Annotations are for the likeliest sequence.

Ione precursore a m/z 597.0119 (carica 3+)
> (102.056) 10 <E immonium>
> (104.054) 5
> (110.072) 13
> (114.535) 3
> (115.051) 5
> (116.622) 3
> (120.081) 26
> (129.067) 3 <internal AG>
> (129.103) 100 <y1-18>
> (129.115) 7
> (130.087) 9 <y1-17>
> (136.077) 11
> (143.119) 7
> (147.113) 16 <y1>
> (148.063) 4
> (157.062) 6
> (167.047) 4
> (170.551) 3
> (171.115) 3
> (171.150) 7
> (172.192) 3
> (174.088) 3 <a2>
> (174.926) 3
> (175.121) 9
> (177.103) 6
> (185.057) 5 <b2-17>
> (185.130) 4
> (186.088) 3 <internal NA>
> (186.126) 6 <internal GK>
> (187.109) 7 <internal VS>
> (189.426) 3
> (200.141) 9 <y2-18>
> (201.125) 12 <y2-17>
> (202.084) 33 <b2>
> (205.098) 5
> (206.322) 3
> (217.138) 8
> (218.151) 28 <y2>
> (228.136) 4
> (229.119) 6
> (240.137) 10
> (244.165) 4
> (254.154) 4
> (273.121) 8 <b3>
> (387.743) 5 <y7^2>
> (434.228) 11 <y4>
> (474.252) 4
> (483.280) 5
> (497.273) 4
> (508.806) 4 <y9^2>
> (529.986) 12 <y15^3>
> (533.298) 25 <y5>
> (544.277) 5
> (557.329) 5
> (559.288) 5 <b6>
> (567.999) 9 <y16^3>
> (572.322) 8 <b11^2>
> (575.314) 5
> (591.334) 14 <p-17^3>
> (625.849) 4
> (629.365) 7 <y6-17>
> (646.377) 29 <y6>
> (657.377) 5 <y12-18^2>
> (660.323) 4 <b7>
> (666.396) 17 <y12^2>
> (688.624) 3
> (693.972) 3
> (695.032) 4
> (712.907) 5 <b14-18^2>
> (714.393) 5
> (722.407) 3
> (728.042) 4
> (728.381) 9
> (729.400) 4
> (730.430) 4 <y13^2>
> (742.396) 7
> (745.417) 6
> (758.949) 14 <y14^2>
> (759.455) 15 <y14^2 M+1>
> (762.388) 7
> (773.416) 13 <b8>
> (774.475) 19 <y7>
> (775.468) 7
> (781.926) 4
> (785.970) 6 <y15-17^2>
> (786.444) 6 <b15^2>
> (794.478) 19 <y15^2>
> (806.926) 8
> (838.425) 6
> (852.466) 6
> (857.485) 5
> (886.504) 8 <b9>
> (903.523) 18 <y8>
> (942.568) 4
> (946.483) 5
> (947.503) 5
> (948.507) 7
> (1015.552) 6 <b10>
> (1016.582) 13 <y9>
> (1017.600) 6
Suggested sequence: SNAGKTTLLEKLVSEAK 0.99
Chemical formula: C77H137N21O27
Bonds covered: 15 of 16
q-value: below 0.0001
Protein: Molybdopterin-guanine dinucleotide biosynthesis protein MobB (DEACI_0232, A0A8S0X706)
Location: 23-39
Species: Acididesulfobacillus acetoxydans
Measured neutral mass: 1788.014 Da
Order not shown by the fragments: S14-E15

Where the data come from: Sample: Acididesulfobacillus acetoxydans. Sample details: strain: DSM 29876; material: cells; medium: anoxic basal medium with glycerol and yeast extract; time: mid-exponential phase; treatment: sulfate as electron acceptor (20 mM sulfate). The peptides result from digestion with trypsin. Spectra were recorded on Orbitrap Exploris 480 using HCD fragmentation.